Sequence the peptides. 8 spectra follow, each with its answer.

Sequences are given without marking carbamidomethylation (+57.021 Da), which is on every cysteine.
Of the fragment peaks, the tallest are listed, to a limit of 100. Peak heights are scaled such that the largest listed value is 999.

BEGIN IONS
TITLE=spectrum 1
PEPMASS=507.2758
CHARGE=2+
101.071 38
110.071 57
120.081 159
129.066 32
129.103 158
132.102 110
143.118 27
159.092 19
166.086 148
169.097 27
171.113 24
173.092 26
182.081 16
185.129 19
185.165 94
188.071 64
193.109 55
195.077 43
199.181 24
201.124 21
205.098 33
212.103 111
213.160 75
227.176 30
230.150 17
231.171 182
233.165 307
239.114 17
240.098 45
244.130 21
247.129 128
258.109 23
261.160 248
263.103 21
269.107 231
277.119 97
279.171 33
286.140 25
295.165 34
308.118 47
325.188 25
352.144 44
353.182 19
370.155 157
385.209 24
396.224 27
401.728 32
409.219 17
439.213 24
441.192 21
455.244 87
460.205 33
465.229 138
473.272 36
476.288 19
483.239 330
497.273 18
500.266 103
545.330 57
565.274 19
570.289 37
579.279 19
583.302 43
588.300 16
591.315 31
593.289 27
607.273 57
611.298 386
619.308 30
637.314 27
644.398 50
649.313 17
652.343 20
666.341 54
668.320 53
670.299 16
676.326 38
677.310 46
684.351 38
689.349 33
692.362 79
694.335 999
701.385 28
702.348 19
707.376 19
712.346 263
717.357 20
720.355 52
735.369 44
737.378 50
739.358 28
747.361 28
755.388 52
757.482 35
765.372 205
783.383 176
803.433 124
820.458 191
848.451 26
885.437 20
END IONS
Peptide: HMTIQTAVL - 99%
Explained intensity: 49%; Source protein: Adenosylhomocysteinase (ahcy-1, P27604)
Peak annotations: [(132.102, "y1+"), (231.171, "y2+"), (644.398, "y6+"), (269.107, "b2+"), (370.155, "b3+"), (483.239, "b4+"), (611.298, "b5+"), (712.346, "b6+"), (783.383, "b7+"), (213.160, "y2-H2O+"), (352.144, "b3-H2O+"), (465.229, "b4-H2O+"), (593.289, "b5-H2O+"), (694.335, "b6-H2O+"), (765.372, "b7-H2O+"), (455.244, "a4+"), (583.302, "a5+"), (684.351, "a6+"), (755.388, "a7+"), (143.118, "int. AV-CO"), (171.113, "int. AV"), (173.092, "int. TA"), (101.071, "Imm-Q"), (110.071, "Imm-H")]

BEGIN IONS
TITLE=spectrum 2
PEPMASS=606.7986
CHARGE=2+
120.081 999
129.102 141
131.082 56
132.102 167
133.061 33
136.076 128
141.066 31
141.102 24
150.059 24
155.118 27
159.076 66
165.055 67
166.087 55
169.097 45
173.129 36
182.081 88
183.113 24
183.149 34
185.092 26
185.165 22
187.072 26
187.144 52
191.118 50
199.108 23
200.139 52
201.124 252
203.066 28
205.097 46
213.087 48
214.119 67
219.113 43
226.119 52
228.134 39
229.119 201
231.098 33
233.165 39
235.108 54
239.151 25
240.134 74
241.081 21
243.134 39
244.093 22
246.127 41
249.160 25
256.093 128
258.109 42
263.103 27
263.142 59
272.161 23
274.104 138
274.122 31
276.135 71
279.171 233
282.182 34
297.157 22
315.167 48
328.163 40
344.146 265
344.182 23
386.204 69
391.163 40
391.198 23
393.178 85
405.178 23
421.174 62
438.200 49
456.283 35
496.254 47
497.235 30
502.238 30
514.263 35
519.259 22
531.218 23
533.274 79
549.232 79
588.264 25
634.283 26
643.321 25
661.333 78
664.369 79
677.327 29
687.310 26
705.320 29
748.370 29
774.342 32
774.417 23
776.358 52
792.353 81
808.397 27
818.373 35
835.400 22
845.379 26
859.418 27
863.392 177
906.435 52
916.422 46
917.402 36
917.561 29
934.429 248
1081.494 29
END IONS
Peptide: ASDFQKDAAFL - 99%
Explained intensity: 53%; Source protein: RNA helicase (ddx-17, Q9XUW5)
Peak annotations: [(132.102, "y1+"), (279.171, "y2+"), (664.369, "y6+"), (159.076, "b2+"), (274.104, "b3+"), (421.174, "b4+"), (549.232, "b5+"), (677.327, "b6+"), (792.353, "b7+"), (863.392, "b8+"), (934.429, "b9+"), (1081.494, "b10+"), (774.417, "y7-H2O+"), (141.066, "b2-H2O+"), (256.093, "b3-H2O+"), (531.218, "b5-H2O+"), (774.342, "b7-H2O+"), (845.379, "b8-H2O+"), (916.422, "b9-H2O+"), (917.402, "b9-NH3+"), (131.082, "a2+"), (393.178, "a4+"), (835.400, "a8+"), (906.435, "a9+"), (187.072, "int. DA"), (191.118, "int. AF-CO"), (203.066, "int. SD"), (219.113, "int. AF"), (235.108, "int. DF-CO"), (258.109, "int. DAA"), (263.103, "int. DF"), (276.135, "int. FQ"), (315.167, "int. KDA"), (386.204, "int. KDAA"), (391.163, "int. DFQ"), (405.178, "int. DAAF"), (519.259, "int. DFQK"), (120.081, "Imm-F")]

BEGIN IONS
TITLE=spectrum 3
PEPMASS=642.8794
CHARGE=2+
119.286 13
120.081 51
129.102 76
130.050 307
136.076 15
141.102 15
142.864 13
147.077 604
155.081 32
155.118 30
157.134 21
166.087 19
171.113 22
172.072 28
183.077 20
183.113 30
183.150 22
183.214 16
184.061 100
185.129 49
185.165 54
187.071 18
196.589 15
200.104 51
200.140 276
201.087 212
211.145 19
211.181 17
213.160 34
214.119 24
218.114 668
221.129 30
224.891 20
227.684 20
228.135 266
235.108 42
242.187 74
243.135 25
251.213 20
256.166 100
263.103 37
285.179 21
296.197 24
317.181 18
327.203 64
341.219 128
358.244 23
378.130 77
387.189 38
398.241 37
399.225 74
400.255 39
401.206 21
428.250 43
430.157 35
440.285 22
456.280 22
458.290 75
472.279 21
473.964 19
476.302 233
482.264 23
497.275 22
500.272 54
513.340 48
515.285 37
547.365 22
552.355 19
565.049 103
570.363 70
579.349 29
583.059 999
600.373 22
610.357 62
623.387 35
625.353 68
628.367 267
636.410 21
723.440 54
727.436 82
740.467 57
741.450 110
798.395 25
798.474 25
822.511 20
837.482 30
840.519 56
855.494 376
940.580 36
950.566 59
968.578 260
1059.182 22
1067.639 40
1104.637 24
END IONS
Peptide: NIIKTAVDLVAQ - 99%
Explained intensity: 51%; Source protein: SPK domain-containing protein (CELE_Y14H12B.2, Q9TYP8)
Peak annotations: [(147.077, "y1+"), (218.114, "y2+"), (317.181, "y3+"), (228.135, "b2+"), (341.219, "b3+"), (570.363, "b5+"), (740.467, "b7+"), (855.494, "b8+"), (428.250, "b8++"), (968.578, "b9+"), (1067.639, "b10+"), (130.050, "y1-NH3+"), (200.104, "y2-H2O+"), (201.087, "y2-NH3+"), (552.355, "b5-H2O+"), (623.387, "b6-H2O+"), (723.440, "b7-NH3+"), (837.482, "b8-H2O+"), (950.566, "b9-H2O+"), (200.140, "a2+"), (940.580, "a9+"), (171.113, "int. AV"), (185.165, "int. LV-CO"), (213.160, "int. LV"), (242.187, "int. IK"), (387.189, "int. TAVD"), (399.225, "int. AVDL"), (400.255, "int. KTAV")]

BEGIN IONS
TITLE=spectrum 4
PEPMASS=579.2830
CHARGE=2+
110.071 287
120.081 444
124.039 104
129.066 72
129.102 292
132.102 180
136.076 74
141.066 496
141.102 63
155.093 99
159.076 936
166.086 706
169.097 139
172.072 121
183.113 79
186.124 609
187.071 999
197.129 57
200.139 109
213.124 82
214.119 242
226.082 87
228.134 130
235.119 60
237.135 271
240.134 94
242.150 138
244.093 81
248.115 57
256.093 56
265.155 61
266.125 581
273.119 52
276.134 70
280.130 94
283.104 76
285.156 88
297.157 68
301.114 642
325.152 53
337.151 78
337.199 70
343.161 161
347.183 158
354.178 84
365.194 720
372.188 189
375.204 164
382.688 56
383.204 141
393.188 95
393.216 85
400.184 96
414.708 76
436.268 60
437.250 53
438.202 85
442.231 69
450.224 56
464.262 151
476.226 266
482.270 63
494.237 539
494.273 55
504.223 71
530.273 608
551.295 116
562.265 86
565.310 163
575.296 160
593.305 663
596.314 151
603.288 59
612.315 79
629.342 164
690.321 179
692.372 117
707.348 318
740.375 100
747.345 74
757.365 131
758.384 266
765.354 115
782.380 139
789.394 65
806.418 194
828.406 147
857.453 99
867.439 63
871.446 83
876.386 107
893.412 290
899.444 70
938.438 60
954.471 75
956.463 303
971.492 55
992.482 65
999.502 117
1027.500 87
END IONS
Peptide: GENVEVHQVF - 99%
Explained intensity: 47%
Peak annotations: [(166.086, "y1+"), (265.155, "y2+"), (393.216, "y3+"), (530.273, "y4+"), (629.342, "y5+"), (758.384, "y6+"), (857.453, "y7+"), (971.492, "y8+"), (187.071, "b2+"), (301.114, "b3+"), (400.184, "b4+"), (765.354, "b7+"), (893.412, "b8+"), (992.482, "b9+"), (375.204, "y3-H2O+"), (612.315, "y5-NH3+"), (740.375, "y6-H2O+"), (954.471, "y8-NH3+"), (283.104, "b3-H2O+"), (747.345, "b7-H2O+"), (876.386, "b8-NH3+"), (438.202, "b8-H2O++"), (159.076, "a2+"), (273.119, "a3+"), (372.188, "a4+"), (325.152, "int. ENV-H2O"), (343.161, "int. ENV"), (365.194, "int. VHQ"), (442.231, "int. NVEV"), (464.262, "int. VHQV"), (494.237, "int. EVHQ"), (110.071, "Imm-H"), (120.081, "Imm-F")]

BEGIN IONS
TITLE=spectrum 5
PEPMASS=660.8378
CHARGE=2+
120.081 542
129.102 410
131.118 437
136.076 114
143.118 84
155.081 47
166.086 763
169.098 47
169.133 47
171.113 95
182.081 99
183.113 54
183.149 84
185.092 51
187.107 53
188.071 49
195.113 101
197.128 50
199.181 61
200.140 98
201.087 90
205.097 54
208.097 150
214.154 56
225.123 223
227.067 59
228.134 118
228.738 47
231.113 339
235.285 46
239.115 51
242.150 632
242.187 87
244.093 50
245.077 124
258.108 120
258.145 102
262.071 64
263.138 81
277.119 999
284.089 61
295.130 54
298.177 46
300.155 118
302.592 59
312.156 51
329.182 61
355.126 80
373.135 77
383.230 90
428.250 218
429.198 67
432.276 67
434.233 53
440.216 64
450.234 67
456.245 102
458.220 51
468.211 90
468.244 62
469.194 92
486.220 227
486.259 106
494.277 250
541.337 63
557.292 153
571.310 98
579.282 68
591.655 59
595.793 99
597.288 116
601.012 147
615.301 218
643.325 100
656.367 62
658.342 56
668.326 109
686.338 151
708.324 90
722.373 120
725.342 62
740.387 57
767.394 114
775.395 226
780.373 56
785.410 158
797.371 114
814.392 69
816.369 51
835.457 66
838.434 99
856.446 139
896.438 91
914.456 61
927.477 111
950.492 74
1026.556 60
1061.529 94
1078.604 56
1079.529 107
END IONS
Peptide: IQEDLKEAVEF - 99%
Explained intensity: 41%; Source protein: ATP synthase F(0) complex subunit B2, mitochondrial (asb-2, Q19126)
Peak annotations: [(166.086, "y1+"), (295.130, "y2+"), (722.373, "y6+"), (835.457, "y7+"), (950.492, "y8+"), (1079.529, "y9+"), (242.150, "b2+"), (486.220, "b4+"), (856.446, "b7+"), (927.477, "b8+"), (1026.556, "b9+"), (277.119, "y2-H2O+"), (225.123, "b2-NH3+"), (468.211, "b4-H2O+"), (469.194, "b4-NH3+"), (838.434, "b7-H2O+"), (214.154, "a2+"), (300.155, "int. EAV"), (329.182, "int. KEA"), (355.126, "int. QED-H2O"), (373.135, "int. QED"), (428.250, "int. KEAV"), (429.198, "int. EAVE"), (486.259, "int. EDLK"), (120.081, "Imm-F")]

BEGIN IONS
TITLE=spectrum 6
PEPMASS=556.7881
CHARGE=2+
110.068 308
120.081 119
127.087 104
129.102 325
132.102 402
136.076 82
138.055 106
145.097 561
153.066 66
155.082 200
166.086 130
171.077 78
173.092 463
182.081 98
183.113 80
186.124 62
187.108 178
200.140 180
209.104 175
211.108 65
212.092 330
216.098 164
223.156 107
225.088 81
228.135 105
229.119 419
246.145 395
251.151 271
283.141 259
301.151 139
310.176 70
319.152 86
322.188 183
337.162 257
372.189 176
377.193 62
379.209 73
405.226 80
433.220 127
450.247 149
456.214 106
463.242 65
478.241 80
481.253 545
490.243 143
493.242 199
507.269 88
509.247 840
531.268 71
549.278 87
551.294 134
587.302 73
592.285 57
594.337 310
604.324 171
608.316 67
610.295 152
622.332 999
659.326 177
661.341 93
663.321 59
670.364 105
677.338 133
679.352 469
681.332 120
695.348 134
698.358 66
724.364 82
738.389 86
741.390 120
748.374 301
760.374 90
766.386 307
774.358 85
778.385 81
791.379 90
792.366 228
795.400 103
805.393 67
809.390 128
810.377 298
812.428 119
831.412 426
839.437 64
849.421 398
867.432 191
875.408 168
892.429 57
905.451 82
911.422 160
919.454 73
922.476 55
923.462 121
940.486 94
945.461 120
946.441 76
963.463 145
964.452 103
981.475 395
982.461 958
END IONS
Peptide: ATQAHLGSTNL - 99%
Explained intensity: 56%; Source protein: Small ribosomal subunit protein uS2 (rps-0, P46769)
Peak annotations: [(132.102, "y1+"), (246.145, "y2+"), (741.390, "y7+"), (812.428, "y8+"), (940.486, "y9+"), (173.092, "b2+"), (301.151, "b3+"), (372.189, "b4+"), (509.247, "b5+"), (622.332, "b6+"), (679.352, "b7+"), (766.386, "b8+"), (867.432, "b9+"), (981.475, "b10+"), (228.135, "y2-H2O+"), (229.119, "y2-NH3+"), (587.302, "y6-NH3+"), (724.364, "y7-NH3+"), (795.400, "y8-NH3+"), (922.476, "y9-H2O+"), (923.462, "y9-NH3+"), (155.082, "b2-H2O+"), (283.141, "b3-H2O+"), (661.341, "b7-H2O+"), (748.374, "b8-H2O+"), (849.421, "b9-H2O+"), (963.463, "b10-H2O+"), (964.452, "b10-NH3+"), (145.097, "a2+"), (481.253, "a5+"), (594.337, "a6+"), (738.389, "a8+"), (839.437, "a9+"), (209.104, "int. AH"), (216.098, "int. TN"), (223.156, "int. HL-CO"), (251.151, "int. HL"), (322.188, "int. AHL"), (337.162, "int. QAH"), (379.209, "int. AHLG"), (450.247, "int. QAHL")]

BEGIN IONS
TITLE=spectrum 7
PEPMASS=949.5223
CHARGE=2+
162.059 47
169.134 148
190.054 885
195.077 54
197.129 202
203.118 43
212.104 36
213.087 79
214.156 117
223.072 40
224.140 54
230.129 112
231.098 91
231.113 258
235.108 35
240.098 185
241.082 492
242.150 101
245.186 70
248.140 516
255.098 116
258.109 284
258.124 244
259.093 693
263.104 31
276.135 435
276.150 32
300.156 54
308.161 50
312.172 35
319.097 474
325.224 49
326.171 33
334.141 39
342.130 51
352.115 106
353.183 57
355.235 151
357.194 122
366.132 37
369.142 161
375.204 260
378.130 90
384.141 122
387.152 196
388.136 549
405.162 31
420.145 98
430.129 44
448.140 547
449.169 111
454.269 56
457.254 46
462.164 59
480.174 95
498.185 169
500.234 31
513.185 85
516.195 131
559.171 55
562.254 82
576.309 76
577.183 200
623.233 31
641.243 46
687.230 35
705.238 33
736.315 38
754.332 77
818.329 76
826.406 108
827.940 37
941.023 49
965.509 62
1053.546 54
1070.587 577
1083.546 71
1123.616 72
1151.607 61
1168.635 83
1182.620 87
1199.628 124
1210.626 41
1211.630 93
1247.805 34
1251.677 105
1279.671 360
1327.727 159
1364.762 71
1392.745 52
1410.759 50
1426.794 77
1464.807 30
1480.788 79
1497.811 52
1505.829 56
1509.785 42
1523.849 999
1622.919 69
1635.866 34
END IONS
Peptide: QFVPVKEPREESVQIL - 90%
Explained intensity: 28%; Source protein: Mitochondrial Ribosomal Protein, Small (mrps-22, Q9U3Q0)
Peak annotations: [(245.186, "y2+"), (1070.587, "y9+"), (1199.628, "y10+"), (1327.727, "y11+"), (1426.794, "y12+"), (1523.849, "y13+"), (1622.919, "y14+"), (276.135, "b2+"), (375.204, "b3+"), (355.235, "y3-H2O+"), (1505.829, "y13-H2O+"), (258.124, "b2-H2O+"), (357.194, "b3-H2O+"), (1635.866, "b14-H2O+"), (248.140, "a2+"), (325.224, "int. PVK"), (454.269, "int. PVKE")]

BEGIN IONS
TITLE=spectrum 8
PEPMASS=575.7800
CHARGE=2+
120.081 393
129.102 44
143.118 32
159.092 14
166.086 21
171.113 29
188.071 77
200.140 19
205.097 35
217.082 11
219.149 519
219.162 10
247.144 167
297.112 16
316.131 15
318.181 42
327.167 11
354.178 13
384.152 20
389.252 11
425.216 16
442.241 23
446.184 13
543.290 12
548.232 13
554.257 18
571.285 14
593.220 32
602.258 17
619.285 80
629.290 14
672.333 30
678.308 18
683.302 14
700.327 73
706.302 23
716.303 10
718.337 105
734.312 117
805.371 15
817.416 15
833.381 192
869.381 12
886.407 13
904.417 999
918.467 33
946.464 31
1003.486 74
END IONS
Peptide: FVAVDREEW - 99%
Explained intensity: 81%
Peak annotations: [(205.097, "y1+"), (619.285, "y4+"), (734.312, "y5+"), (833.381, "y6+"), (904.417, "y7+"), (1003.486, "y8+"), (247.144, "b2+"), (318.181, "b3+"), (817.416, "b7+"), (946.464, "b8+"), (316.131, "y2-H2O+"), (602.258, "y4-NH3+"), (716.303, "y5-H2O+"), (886.407, "y7-H2O+"), (219.149, "a2+"), (918.467, "a8+"), (143.118, "int. VA-CO"), (171.113, "int. VA"), (442.241, "int. AVDR"), (120.081, "Imm-F"), (159.092, "Imm-W")]

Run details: In terms of species, the sample is from Caenorhabditis elegans. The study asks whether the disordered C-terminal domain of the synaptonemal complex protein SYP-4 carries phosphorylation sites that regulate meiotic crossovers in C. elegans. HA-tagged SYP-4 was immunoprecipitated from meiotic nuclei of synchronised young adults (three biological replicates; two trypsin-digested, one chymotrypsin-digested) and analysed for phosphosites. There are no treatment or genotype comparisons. Peptides were produced with chymotrypsin as the protease.